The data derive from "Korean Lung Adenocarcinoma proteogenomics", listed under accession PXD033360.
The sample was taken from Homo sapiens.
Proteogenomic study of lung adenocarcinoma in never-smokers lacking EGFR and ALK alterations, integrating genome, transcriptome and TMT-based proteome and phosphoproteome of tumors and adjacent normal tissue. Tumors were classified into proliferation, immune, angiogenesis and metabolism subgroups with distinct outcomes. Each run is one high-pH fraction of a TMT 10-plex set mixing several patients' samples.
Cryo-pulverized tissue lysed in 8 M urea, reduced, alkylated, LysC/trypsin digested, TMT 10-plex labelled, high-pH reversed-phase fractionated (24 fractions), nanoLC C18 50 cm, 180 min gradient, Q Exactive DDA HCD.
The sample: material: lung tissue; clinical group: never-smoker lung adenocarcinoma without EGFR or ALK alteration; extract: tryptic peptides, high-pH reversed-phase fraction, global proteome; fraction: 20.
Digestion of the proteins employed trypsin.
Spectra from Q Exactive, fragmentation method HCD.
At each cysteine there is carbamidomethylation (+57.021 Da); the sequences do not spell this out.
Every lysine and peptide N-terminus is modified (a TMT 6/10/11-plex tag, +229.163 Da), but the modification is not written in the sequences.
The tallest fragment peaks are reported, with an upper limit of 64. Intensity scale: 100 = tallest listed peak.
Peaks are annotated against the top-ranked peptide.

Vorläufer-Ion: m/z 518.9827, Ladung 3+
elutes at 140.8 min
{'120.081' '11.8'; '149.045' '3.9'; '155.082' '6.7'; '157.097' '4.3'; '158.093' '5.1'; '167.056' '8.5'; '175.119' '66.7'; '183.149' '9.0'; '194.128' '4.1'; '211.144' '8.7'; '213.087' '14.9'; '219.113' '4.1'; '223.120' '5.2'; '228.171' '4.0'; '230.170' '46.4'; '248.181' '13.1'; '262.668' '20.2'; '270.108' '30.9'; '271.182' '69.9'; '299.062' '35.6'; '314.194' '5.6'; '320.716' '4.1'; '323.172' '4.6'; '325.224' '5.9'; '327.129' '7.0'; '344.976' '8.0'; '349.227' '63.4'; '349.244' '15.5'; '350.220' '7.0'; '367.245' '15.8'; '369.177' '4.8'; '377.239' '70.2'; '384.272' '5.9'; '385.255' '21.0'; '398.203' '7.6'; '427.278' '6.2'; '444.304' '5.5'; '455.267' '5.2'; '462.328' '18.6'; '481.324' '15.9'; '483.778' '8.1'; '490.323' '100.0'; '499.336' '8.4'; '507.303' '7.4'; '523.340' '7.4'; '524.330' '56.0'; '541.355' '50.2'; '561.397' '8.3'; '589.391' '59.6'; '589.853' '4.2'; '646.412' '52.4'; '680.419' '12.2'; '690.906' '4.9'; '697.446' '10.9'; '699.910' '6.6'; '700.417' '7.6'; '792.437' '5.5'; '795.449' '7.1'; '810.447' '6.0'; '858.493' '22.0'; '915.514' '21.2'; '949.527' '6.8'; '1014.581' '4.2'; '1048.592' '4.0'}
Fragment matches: 175.12 [y1], 444.30 [y3], 541.36 [y4], 271.18 [y4^2+], 320.72 [y5^2+], 697.45 [y6], 349.23 [y6^2+], 455.27 [y8^2+], 483.78 [y9^2+], 589.85 [y11^2+], 377.24 [b1], 490.32 [b2], 589.39 [b3], 646.41 [b4], 858.49 [b6], 915.51 [b7], 1014.58 [b8], 158.09 [y1-NH3], 314.19 [y2-NH3], 427.28 [y3-NH3], 524.33 [y4-NH3], 262.67 [y4-NH3^2+], 680.42 [y6-NH3], 795.45 [y7-NH3], 949.53 [y9-NH3], 1048.59 [y10-NH3], 349.24 [a1], 462.33 [a2], 561.40 [a3], 155.08 [internal GP], 157.10 [internal VG], 183.15 [internal PL-CO], 211.14 [internal PL], 213.09 [internal PD], 270.11 [internal GPD], 327.13 [internal GPDG], 367.25 [internal PLR], 369.18 [internal VGPD], 120.08 [imm F], 230.17 [cleaved tag]
Best match: FLVGPDGVPLRR
Certainty: 99%
Elemental formula: C69[13C]4H120N19[15N]O17
Backbone bonds with an ion: 9 of 11
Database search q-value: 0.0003
Observed mass: 1553.926 Da